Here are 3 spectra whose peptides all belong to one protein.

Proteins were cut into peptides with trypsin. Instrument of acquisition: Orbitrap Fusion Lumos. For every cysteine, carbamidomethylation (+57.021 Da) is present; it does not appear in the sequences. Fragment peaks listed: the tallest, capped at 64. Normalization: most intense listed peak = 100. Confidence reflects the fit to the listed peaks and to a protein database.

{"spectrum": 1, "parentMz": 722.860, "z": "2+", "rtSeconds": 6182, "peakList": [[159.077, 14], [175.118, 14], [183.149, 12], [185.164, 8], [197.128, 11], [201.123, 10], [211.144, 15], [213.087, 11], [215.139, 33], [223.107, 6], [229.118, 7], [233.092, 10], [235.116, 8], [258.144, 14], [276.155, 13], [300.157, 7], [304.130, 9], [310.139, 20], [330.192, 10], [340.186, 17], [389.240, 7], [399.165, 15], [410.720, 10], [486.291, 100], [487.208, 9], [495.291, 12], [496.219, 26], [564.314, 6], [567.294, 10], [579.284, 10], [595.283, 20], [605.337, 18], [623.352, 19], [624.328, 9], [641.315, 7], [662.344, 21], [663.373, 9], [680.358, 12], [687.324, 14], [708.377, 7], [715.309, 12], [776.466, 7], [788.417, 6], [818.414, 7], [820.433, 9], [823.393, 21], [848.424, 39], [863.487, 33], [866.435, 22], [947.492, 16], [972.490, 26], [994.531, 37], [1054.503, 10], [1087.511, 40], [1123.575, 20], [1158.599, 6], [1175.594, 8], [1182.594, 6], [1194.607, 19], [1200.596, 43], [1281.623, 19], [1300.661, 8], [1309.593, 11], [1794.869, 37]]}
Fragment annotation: [(994.531, "y8"), (863.487, "y7"), (1123.575, "y9"), (1194.607, "y10"), (1281.623, "y11"), (175.118, "y1"), (233.092, "b2-H2O"), (304.130, "b3-H2O"), (663.373, "y5"), (641.315, "y11(2+)"), (776.466, "y6"), (223.107, "a2"), (564.314, "y4")]
Assignment: YSAEMSLVEFLR
Reliability: high, 99%
Apparently also in the isolation window: EIKPPDWVLDYWHPLEK, 3+, precursor 722.37. Ions: y2 276.155, y4 486.291, b6 680.358, b7 866.435, y7 972.490, y8 1087.511, y9 1200.596, y14 1794.869

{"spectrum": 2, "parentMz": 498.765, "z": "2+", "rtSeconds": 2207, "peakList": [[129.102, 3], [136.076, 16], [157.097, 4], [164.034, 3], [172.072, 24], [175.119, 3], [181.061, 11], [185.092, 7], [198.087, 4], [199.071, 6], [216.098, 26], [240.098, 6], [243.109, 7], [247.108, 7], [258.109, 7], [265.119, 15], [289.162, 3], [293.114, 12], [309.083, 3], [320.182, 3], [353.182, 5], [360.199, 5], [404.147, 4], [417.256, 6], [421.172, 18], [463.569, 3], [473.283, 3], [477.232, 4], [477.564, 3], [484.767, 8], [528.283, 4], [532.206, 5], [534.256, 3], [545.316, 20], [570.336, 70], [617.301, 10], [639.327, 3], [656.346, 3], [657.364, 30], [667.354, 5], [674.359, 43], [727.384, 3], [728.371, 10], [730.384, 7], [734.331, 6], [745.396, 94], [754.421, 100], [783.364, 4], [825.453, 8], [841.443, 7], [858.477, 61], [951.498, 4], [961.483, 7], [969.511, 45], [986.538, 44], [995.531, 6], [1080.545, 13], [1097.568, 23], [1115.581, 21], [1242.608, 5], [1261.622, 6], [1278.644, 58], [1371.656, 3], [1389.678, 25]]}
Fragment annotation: [(754.421, "y7"), (570.336, "y5"), (657.364, "y6"), (172.072, "b2"), (825.453, "y8"), (243.109, "b3"), (353.182, "APSP internal"), (360.199, "y3"), (473.283, "y4"), (175.119, "y1"), (289.162, "y2"), (320.182, "y6-H2O(2+)")]
Assignment: GNAPSPLANR
Reliability: high, 99%
Apparently also in the isolation window: SQYEQLAEQNRK, 3+, precursor 498.58. Ions: b2 216.098, y3 417.256, y4 545.316, y5 674.359, y6 745.396, y7 858.477, y8 986.538, y9 1115.581, y10 1278.644

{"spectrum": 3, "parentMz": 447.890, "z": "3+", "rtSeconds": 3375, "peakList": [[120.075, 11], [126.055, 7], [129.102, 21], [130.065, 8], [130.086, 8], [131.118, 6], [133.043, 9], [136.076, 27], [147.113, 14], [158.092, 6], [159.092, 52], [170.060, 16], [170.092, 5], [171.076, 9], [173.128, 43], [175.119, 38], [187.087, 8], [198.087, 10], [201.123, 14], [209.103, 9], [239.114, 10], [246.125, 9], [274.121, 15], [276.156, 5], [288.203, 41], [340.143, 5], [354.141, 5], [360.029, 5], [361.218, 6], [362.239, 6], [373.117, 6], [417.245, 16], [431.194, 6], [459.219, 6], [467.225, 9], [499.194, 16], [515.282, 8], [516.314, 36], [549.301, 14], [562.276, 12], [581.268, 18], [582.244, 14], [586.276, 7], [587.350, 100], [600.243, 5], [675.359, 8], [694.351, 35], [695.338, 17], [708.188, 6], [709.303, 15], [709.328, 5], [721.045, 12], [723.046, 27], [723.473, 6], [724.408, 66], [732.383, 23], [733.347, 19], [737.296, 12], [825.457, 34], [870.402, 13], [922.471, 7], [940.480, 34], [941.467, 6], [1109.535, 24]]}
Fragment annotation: [(587.350, "y5"), (724.408, "y6"), (159.092, "imm(W)"), (288.203, "y2"), (175.119, "y1"), (516.314, "y4"), (940.480, "y8"), (825.457, "y7"), (1109.535, "y9-NH3"), (499.194, "b4-H2O"), (417.245, "y3"), (274.121, "SW internal"), (737.296, "b6-H2O"), (198.087, "b2-H2O"), (239.114, "TH internal"), (246.125, "SW-CO internal"), (209.103, "HA internal"), (922.471, "y8-H2O"), (158.092, "y1-NH3"), (600.243, "b5-H2O"), (354.141, "DTH internal")]
Assignment: QSWDTHAVELR
Reliability: high, 99%

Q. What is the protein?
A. Phosphatidylcholine transfer protein (g.27049, A0A1B6F373, Cuerna arida).

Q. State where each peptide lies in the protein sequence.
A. YSAEMSLVEFLR (164-175), QSWDTHAVELR (255-265), GNAPSPLANR (395-404).

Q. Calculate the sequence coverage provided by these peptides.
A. The covered part amounts to 33 of 440 residues (8%).